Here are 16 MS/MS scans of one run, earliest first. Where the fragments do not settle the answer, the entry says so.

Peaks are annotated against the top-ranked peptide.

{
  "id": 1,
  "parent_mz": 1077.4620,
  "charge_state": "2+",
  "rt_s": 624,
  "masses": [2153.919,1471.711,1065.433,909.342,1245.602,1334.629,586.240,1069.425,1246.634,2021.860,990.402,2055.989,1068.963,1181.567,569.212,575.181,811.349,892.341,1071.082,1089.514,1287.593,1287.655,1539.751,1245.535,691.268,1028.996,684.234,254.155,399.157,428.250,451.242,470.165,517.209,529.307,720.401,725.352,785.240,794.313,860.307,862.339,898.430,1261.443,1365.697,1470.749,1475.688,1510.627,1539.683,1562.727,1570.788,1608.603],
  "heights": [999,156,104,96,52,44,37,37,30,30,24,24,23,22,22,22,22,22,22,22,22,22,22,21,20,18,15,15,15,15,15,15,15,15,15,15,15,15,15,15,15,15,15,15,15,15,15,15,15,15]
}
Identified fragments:
ion	m/z
y6	684.23
y8	909.34
y9	1065.43
y12	1334.63
y14	1562.73
b7	691.27
b10	990.40
b12	1245.60
b19	2021.86
y6-H3PO4	586.24
y8-H3PO4	811.35
y13-H3PO4	1365.70
b6-NH3	575.18
b9-NH3	860.31
b15-H3PO4	1539.75
parent-NH3^2+	1068.96
parent	2153.92
Likeliest peptide: NGGSEM(ox)VEGLVRPQS(ph)PSAEN
Conf.: 80%
Other possibilities: NGGSEM(ox)VEGLVRPQSPS(ph)AEN (10%)
Too few site-determining ions to place the modification firmly.

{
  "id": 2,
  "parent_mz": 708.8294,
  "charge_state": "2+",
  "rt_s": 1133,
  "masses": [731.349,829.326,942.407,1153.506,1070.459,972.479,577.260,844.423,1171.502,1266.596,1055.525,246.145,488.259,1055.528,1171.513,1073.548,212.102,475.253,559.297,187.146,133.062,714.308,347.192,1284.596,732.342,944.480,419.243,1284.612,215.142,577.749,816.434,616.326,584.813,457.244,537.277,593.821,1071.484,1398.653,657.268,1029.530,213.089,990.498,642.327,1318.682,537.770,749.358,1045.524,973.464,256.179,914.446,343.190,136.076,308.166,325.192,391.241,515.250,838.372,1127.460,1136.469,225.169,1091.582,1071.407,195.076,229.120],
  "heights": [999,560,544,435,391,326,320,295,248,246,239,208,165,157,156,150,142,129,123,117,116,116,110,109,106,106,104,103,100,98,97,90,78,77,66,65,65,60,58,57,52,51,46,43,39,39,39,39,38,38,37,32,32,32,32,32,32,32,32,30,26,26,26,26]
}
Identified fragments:
ion	m/z
y1	133.06
y2	246.15
y3	347.19
y4	475.25
b2	256.18
b3	419.24
b5	657.27
b6	714.31
b7	829.33
b8	942.41
b9	1070.46
b10	1171.51
b11	1284.60
y2-NH3	229.12
y4-H2O	457.24
b4-H3PO4	488.26
b5-H3PO4	559.30
b6-H3PO4	616.33
b7-H3PO4	731.35
b8-H3PO4	844.42
b9-H3PO4	972.48
b10-H3PO4	1073.55
b10-H2O	1153.51
b10-H3PO4^2+	537.28
b10-H2O^2+	577.26
b10-NH3^2+	577.75
b11-H2O	1266.60
b11-H3PO4^2+	593.82
a3	391.24
immonium Y	136.08
Likeliest peptide: RVYS(ph)AGDIQTLN
Conf.: 99%
Other possibilities: none in contention

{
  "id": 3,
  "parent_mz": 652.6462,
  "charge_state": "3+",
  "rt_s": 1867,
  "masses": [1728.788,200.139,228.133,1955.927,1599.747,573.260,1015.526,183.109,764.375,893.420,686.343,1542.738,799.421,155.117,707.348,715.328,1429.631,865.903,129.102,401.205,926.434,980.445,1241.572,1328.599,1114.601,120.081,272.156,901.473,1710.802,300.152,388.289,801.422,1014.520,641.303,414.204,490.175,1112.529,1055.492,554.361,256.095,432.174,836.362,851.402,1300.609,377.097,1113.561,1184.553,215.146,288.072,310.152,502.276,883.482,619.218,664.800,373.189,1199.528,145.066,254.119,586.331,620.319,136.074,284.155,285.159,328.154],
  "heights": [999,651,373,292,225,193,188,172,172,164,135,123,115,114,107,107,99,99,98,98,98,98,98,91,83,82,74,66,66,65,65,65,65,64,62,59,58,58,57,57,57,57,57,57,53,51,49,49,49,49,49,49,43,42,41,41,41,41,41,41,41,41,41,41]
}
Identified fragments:
ion	m/z
y3	388.29
y5	893.42
y6	980.45
y8	1184.55
y9	1241.57
y10	1328.60
y10^2+	664.80
y11	1429.63
y11^2+	715.33
y12	1542.74
y14	1728.79
b2	228.13
b3	285.16
b4	414.20
y1-H2O	129.10
y14-H2O	1710.80
a2	200.14
parent	1955.93
int GEIT	401.21
int PC(gsh)L	619.22
immonium F	120.08
Likeliest peptide: NIGEITSGGFSPC(gsh)LKK
Conf.: 85%
Other possibilities: none in contention

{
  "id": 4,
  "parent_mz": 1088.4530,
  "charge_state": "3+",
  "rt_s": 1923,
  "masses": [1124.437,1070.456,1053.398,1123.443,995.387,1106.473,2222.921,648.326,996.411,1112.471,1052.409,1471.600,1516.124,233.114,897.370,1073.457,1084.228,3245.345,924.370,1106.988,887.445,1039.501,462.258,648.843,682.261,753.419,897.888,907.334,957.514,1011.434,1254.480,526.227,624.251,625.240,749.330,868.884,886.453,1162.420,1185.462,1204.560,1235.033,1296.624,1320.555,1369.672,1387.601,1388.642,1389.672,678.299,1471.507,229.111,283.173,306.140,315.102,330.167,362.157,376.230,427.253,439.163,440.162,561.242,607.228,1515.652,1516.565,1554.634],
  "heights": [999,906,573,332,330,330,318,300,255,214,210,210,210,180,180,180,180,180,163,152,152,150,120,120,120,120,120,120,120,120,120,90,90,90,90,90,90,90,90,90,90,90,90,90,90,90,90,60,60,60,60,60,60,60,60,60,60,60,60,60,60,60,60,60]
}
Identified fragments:
ion	m/z
y2	233.11
y3	362.16
y8	886.45
y13^2+	648.33
y21^2+	1070.46
b3	439.16
b6	624.25
b12	1052.41
b13	1123.44
b32^2+	1515.65
b6-NH3	607.23
b10-NH3	907.33
Likeliest peptide: M(ox)YQGGAGGGEGAAPSYGGTDS(ph)PPSGAGPKIEEVD picked at isotope +1
Conf.: 30%
Other possibilities: M(ox)YQGGAGGGEGAAPSY(ph)GGTDSPPSGAGPKIEEVD picked at isotope +1 (20%)
Too few site-determining ions to place the modification firmly.

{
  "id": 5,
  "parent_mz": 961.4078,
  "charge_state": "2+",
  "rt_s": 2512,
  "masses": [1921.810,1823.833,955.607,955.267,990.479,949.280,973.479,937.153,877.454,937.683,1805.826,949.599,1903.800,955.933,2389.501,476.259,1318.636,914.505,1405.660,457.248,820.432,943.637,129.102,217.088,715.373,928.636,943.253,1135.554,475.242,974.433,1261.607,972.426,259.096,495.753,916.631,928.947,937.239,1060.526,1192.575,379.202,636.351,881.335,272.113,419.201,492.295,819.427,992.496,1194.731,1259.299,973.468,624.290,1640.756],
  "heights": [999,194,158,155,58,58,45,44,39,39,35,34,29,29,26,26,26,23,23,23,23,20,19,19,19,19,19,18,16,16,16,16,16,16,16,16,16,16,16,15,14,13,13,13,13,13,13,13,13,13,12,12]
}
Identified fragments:
ion	m/z
y4	492.30
y6	636.35
y8	820.43
y9	877.45
y13	1135.55
y14	1192.58
y12-H2O	1060.53
y15-H3PO4	1261.61
y17-H3PO4	1405.66
parent	1921.81
Likeliest peptide: PSSFSGS(ph)GGGGSGPSGSLFGR
Conf.: 70%
Other possibilities: PSSFS(ph)GSGGGGSGPSGSLFGR (15%)
Too few site-determining ions to place the modification firmly.

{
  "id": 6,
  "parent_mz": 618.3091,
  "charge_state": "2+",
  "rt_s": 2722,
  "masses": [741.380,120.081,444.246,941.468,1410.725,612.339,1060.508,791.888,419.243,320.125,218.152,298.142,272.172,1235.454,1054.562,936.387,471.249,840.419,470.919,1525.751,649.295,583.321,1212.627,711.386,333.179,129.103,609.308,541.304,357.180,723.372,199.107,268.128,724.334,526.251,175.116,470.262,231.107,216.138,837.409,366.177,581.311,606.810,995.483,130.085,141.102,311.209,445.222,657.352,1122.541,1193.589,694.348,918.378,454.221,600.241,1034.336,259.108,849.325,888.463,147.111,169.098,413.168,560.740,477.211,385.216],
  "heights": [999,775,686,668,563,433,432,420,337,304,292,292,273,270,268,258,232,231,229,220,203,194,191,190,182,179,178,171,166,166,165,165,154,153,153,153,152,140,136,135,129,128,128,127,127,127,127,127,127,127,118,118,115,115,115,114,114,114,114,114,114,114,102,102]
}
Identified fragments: none
Likeliest peptide: unknown

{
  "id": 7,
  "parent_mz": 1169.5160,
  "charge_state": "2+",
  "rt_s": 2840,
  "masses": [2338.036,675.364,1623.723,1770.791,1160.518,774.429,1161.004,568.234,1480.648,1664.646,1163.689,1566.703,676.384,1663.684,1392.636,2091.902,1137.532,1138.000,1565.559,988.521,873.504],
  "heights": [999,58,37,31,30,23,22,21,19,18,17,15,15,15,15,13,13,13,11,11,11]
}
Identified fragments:
ion	m/z
y6	675.36
y7	774.43
y8	873.50
y9	988.52
y12	1392.64
y14	1566.70
y15	1623.72
y16	1770.79
y19	2091.90
b5	568.23
b15	1663.68
parent-H2O^2+	1160.52
parent-NH3^2+	1161.00
parent	2338.04
Likeliest peptide: VFSSM(ox)FGSSC(cam)N(deam)EDVVTEQVAK
Conf.: 85%
Other possibilities: none in contention

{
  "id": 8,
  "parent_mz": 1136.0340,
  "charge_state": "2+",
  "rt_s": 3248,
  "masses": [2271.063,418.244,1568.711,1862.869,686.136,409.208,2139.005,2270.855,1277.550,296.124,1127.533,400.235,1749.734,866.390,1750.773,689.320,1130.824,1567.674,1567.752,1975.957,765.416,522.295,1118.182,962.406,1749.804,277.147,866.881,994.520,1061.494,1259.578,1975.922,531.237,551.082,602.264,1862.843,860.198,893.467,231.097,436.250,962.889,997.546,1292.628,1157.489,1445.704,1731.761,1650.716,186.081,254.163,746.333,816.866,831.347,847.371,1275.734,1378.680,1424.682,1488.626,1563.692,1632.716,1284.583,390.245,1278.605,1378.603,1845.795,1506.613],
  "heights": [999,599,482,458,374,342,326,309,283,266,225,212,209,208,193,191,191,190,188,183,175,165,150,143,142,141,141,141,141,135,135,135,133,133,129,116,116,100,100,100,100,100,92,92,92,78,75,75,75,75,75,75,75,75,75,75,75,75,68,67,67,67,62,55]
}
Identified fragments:
ion	m/z
y2	296.12
y3	409.21
y4	522.30
y7	765.42
y8	893.47
y9	994.52
y13	1424.68
b2	231.10
b5	531.24
b7	689.32
b8	746.33
b9	847.37
b10	962.41
b13	1277.55
b14	1378.60
b16	1563.69
b17	1650.72
b18	1749.80
b19	1862.87
b20	1975.96
b21	2139.01
y12-NH3	1292.63
b15-H2O	1488.63
b17-H2O	1632.72
b18-H2O	1731.76
parent-NH3^2+	1127.53
parent	2271.06
Likeliest peptide: TETAQASGTDSDLTQGSVILYN
Conf.: 99%
Other possibilities: none in contention

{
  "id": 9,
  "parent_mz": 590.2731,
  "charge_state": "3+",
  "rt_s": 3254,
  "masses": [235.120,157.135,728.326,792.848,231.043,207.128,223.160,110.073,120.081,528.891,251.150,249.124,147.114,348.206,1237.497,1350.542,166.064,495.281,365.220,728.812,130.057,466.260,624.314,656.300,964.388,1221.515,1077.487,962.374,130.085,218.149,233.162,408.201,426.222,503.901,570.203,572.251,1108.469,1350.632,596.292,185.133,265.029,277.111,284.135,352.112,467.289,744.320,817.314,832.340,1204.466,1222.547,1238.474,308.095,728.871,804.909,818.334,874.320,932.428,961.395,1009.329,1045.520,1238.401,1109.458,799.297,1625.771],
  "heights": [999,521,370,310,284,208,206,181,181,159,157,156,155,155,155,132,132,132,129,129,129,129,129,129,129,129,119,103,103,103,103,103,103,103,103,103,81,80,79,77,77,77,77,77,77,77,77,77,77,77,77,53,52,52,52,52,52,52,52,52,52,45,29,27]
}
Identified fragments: none
Likeliest peptide: unknown

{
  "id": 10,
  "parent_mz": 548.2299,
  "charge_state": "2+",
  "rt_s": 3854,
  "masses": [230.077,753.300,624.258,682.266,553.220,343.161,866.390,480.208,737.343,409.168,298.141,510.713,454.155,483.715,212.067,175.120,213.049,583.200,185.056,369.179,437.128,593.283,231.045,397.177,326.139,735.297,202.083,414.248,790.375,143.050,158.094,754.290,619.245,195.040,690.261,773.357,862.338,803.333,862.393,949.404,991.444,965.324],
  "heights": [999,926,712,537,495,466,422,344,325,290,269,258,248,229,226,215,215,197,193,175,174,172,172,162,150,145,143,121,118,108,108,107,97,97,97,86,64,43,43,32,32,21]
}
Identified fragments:
ion	m/z
y1	175.12
y3	682.27
y4	753.30
y5	866.39
b2	230.08
b3	343.16
y1-NH3	158.09
y4-H2O	735.30
b2-H2O	212.07
b2-NH3	213.05
b3-NH3	326.14
b4-NH3	397.18
a2	202.08
Likeliest peptide: DNLAC(gsh)VR
Conf.: 90%
Other possibilities: none in contention

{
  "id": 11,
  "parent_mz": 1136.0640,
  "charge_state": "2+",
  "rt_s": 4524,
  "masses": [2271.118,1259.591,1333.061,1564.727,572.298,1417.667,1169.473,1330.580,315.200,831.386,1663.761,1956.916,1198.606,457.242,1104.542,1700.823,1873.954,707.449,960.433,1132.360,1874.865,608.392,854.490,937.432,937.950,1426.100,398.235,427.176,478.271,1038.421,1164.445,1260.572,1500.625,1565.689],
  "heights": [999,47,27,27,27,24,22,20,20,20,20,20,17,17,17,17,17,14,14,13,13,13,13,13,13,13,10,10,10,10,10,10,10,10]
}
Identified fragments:
ion	m/z
y3	315.20
y6	572.30
y9	831.39
y10	960.43
y13	1259.59
y15	1417.67
y17	1663.76
y19^2+	937.43
b4	398.24
b7	707.45
b8	854.49
b12	1198.61
b20	1956.92
b5-NH3	478.27
parent	2271.12
Likeliest peptide: LGINPIVM(ox)SAGELESGN(deam)AGEPAK
Conf.: 85%
Other possibilities: none in contention

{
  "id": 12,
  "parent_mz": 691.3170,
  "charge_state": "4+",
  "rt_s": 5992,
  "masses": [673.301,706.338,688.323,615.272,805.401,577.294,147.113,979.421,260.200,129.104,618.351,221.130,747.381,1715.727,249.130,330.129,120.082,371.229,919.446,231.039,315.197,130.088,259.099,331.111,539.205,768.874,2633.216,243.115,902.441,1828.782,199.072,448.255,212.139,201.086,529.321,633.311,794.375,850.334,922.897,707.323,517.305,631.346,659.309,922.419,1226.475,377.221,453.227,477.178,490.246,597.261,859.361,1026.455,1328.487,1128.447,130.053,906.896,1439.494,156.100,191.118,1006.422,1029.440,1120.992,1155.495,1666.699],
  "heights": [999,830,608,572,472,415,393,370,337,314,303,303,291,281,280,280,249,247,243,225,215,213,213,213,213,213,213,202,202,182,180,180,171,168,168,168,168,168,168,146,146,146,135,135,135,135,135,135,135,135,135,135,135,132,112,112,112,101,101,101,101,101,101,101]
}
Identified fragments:
ion	m/z
y1	147.11
y2	260.20
y4	517.31
y5	618.35
y6	747.38
y12	1715.73
y13^2+	922.42
y13^3+	615.27
y14^2+	979.42
y18^4+	597.26
b3	377.22
b4	448.26
b5	577.29
b6	706.34
b7	805.40
b8	919.45
b11^2+	633.31
b13^2+	768.87
y1-H2O	129.10
y1-NH3	130.09
y3-NH3	371.23
b2-H2O	212.14
b6-H2O	688.32
b8-NH3	902.44
int AE	201.09
int AEE	330.13
immonium F	120.08
Likeliest peptide: KTFAEEVNQAFRDAC(gsh)ETEQLK
Conf.: 90%
Other possibilities: none in contention

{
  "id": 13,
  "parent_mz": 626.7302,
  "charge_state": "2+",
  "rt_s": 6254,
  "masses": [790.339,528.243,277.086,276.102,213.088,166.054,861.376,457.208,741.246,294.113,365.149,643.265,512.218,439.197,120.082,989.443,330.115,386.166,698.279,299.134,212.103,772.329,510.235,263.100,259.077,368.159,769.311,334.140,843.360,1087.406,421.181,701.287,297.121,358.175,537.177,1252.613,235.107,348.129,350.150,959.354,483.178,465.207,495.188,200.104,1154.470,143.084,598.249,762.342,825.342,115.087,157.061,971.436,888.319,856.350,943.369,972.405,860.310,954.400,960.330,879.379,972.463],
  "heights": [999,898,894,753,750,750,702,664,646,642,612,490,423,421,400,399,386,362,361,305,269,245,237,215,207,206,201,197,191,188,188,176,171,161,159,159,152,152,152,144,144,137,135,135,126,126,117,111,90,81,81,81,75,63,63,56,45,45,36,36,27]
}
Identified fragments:
ion	m/z
y1	166.05
y2	294.11
y3	365.15
y4	512.22
y6	698.28
y7	769.31
y8	856.35
y9	943.37
b2	143.08
b8	741.25
b9	888.32
b10	959.35
b11	1087.41
y2-H2O	276.10
y2-NH3	277.09
y3-NH3	348.13
y4-NH3	495.19
b3-H3PO4	212.10
b4-H3PO4	299.13
b5-H3PO4	386.17
b6-H3PO4	457.21
b6-H2O	537.18
b7-H3PO4	528.24
b8-H3PO4	643.27
b9-H3PO4	790.34
b10-H3PO4	861.38
b11-H3PO4	989.44
a2	115.09
int AQ	200.10
int ADF	334.14
immonium F	120.08
Likeliest peptide: AAS(ph)SSAADFAQM(ox)
Conf.: 70%
Other possibilities: AASS(ph)SAADFAQM(ox) (25%)
Too few site-determining ions to place the modification firmly.

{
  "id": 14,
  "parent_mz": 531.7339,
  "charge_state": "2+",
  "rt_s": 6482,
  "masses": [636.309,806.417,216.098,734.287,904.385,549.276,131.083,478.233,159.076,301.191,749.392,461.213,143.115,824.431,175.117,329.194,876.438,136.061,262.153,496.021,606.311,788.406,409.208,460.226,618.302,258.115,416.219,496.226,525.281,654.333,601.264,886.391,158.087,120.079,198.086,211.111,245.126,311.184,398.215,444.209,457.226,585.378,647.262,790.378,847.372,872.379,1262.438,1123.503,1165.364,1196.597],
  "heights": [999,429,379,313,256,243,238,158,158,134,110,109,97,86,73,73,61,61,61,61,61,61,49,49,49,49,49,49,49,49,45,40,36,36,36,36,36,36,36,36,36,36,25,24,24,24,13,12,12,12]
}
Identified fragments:
ion	m/z
y1	175.12
y2	262.15
y5	647.26
y6	734.29
y7	847.37
y8	904.39
b2	159.08
b3	216.10
b5	416.22
y2-NH3	245.13
y4-H3PO4	478.23
y5-H3PO4	549.28
y6-H3PO4	636.31
y7-H3PO4	749.39
y8-H3PO4	806.42
y8-H2O	886.39
b3-H2O	198.09
b9-H3PO4	790.38
a2	131.08
immonium F	120.08
Likeliest peptide: SAGLSAS(ph)FSR
Conf.: 98%
Other possibilities: none in contention

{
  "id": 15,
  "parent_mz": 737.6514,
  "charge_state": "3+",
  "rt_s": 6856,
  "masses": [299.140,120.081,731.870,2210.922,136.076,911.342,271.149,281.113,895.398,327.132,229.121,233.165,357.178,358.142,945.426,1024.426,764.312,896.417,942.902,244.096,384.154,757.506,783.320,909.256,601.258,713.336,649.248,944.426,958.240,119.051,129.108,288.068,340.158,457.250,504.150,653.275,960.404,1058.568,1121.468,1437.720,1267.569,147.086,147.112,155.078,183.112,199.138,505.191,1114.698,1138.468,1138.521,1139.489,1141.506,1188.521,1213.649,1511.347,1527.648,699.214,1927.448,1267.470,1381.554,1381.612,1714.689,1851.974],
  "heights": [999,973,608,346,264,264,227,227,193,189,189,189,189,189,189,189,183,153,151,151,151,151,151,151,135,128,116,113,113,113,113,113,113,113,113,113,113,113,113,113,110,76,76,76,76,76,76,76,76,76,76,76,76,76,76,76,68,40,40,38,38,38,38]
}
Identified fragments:
ion	m/z
y1	147.11
y5	911.34
y6	1024.43
y10	1527.65
y14^2+	942.90
b2	327.13
b3	384.15
b8	944.43
a2	299.14
parent	2210.92
immonium F	120.08
immonium Y	136.08
Likeliest peptide: YYGGNEFIDQIENLC(gsh)K
Conf.: 40%
Other possibilities: none in contention

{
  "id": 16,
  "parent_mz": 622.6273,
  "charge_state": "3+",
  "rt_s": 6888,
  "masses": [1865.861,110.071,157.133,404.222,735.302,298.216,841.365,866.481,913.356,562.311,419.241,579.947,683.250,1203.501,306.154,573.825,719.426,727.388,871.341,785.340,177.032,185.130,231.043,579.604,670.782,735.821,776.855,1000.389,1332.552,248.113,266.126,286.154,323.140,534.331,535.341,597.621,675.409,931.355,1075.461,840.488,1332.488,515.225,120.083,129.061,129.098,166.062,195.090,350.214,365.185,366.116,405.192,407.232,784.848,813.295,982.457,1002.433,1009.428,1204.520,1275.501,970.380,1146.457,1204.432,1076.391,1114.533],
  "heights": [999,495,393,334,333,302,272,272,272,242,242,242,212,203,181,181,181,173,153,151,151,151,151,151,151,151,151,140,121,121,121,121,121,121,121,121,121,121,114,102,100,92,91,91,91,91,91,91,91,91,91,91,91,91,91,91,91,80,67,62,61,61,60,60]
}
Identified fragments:
ion	m/z
y3	404.22
y5	913.36
y6	1000.39
y9	1275.50
y10	1332.55
y11^2+	735.30
y12^2+	784.85
y13^2+	841.37
b2	185.13
b3	298.22
b5	534.33
b8	719.43
b9	866.48
y2-NH3	286.15
a2	157.13
int HGA	266.13
immonium H	110.07
immonium F	120.08
Likeliest peptide: AIIVHGAGFSTC(gsh)TQR
Conf.: 85%
Other possibilities: none in contention

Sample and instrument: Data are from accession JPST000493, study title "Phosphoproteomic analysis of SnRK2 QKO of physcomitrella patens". Recorded for this sample: organism: Physcomitrella patens. The digest was prepared with trypsin. The data come from TripleTOF 5600.